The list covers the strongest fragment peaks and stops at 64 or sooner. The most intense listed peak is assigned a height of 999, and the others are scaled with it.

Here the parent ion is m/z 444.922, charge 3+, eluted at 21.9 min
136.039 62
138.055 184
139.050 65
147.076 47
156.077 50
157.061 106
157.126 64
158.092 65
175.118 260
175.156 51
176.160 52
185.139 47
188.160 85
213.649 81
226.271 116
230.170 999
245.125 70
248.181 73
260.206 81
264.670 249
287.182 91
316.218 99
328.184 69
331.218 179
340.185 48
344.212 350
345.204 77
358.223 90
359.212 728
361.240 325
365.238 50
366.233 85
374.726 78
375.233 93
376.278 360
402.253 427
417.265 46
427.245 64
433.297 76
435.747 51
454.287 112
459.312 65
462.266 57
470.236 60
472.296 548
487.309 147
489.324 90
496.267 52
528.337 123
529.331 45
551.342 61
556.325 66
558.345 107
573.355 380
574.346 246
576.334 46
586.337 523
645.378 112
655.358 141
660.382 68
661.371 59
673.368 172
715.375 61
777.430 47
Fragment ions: 376.278 [y1], 459.312 [y2], 573.355 [y3], 287.182 [y3++], 660.382 [y4], 359.212 [b1], 472.296 [b2], 586.337 [b3], 673.368 [b4], 556.325 [y3-NH3], 454.287 [b2-H2O], 655.358 [b4-H2O], 331.218 [a1], 558.345 [a3], 645.378 [a4], 230.170 [intact tag]
First choice: (tmt)-ELNSSNT(-h2o)K(tmt)
Chance of being right: 85%
Backbone bonds with an ion: 7 of 7
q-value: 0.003
Species: Homo sapiens
Neutral mass: 1331.744 Da

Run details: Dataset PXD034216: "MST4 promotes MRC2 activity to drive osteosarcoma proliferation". The material is from Homo sapiens. Conditions of this sample: strain: SaOS-2; material: osteosarcoma cells; tmt mix: MST4 overexpression and empty vector control, three replicates each. The peptides result from digestion with trypsin. Mass spectrometer Orbitrap Fusion, fragmentation HCD.